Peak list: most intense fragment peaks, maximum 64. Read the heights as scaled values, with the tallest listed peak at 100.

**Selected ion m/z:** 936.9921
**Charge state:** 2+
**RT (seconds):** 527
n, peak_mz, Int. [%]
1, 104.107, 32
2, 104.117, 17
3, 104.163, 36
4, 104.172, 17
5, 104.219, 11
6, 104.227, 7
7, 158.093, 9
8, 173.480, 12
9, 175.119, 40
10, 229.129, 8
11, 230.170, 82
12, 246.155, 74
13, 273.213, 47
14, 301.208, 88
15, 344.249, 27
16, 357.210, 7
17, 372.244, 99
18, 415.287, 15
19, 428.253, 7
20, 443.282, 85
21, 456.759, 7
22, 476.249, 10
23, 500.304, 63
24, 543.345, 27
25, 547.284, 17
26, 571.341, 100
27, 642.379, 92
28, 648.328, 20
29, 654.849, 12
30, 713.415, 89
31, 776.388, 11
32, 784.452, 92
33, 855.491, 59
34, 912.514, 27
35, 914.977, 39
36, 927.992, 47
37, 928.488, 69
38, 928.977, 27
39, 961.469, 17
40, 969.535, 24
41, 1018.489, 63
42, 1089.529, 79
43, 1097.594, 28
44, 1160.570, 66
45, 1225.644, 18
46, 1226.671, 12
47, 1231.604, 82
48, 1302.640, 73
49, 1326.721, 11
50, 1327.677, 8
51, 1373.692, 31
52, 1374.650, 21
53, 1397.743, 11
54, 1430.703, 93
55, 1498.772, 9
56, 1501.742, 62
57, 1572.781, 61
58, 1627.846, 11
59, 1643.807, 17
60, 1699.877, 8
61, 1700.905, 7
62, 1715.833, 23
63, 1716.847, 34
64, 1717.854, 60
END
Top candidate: (+229.16)-AAAGAAAAAGGQQTATEAR (0.99)
Mods: a TMT 6/10/11-plex tag on the N-terminus
Formula: C73[13C]4H130N25[15N]O28
Theoretical neutral mass: 1871.9652 Da
Precursor mass error: +2.4 ppm
Bonds covered: 18 of 18
Source protein: SAM domain-containing protein (CHLRE_16g687966v5, A0A2K3CW66)
Residues: 892-910
Stretches of unproven order: none
Peak assignments: 175.119 is y1, 246.155 is y2, 476.249 is y4, 547.284 is y5, 648.328 is y6, 776.388 is y7, 961.469 is y9, 1018.489 is y10, 1089.529 is y11, 1160.570 is y12, 1231.604 is y13, 1302.640 is y14, 1373.692 is y15, 1430.703 is y16, 1501.742 is y17, 1572.781 is y18, 301.208 is b1, 372.244 is b2, 443.282 is b3, 500.304 is b4, 571.341 is b5, 642.379 is b6, 713.415 is b7, 784.452 is b8, 855.491 is b9, 912.514 is b10, 969.535 is b11, 1097.594 is b12, 1225.644 is b13, 1397.743 is b15, 1498.772 is b16, 1627.846 is b17, 158.093 is y1-NH3, 229.129 is y2-NH3, 273.213 is a1, 344.249 is a2, 415.287 is a3, 543.345 is a5, 927.992 is precursor-H2O^2+, 928.488 is precursor-NH3^2+, 230.170 is whole tag

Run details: The sample comes from Chlamydomonas reinhardtii. Cells grown in TAP or nitrogen-free TAP under continuous light at 25 °C; extracellular vesicles isolated from culture medium and proteins analysed by LC-MS/MS on an Orbitrap Fusion. The proteins underwent trypsin digestion. Setup: Orbitrap Fusion, HCD.